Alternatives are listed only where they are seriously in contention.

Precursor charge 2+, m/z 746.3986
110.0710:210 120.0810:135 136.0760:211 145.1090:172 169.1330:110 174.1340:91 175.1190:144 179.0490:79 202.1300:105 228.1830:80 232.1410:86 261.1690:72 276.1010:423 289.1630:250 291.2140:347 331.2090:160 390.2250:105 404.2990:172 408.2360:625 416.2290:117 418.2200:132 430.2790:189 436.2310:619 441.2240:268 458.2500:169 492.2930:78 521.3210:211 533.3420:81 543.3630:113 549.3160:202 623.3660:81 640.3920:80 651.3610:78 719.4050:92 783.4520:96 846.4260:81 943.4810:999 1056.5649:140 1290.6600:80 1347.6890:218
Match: [+144.1021]-GSFLPGFRPLPC[+57.0215]
Match probability: 0.99
Modified residues: an iTRAQ 4-plex tag on the N-terminus and carbamidomethylation on C12; Elemental formula: C67[13C]3H106N17[15N]O16S; Monoisotopic mass: 1490.7826 Da; Bond coverage: 7 of 11; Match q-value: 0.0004; Protein match: 4-hydroxyphenylpyruvate dioxygenase-like protein (Hpdl, Q8K248); Residues: 140-151; Taxon: Mus musculus; Specificity: one end was not made by the enzyme; Residues the ladder does not order: G6-L10
Assigned peaks: 120.0810 immonium F | 145.1090 tag ion | 174.1340 a1 | 179.0490 y1 | 202.1300 b1 | 261.1690 a2 | 276.1010 y2 | 289.1630 b2 | 408.2360 a3 | 418.2200 b3-H2O | 436.2310 b3 | 458.2500 int. PGFR | 521.3210 a4 | 549.3160 b4 | 846.4260 y7 | 943.4810 y8 | 1056.5649 y9 | 1290.6600 y11

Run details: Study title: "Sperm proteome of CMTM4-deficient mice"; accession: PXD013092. The sample originates from Mus musculus. Sample details: material: sperm; itraq mix: Cmtm4 knockout and wild type. Cleavage enzyme: trypsin. Instrument for these spectra: Q Exactive.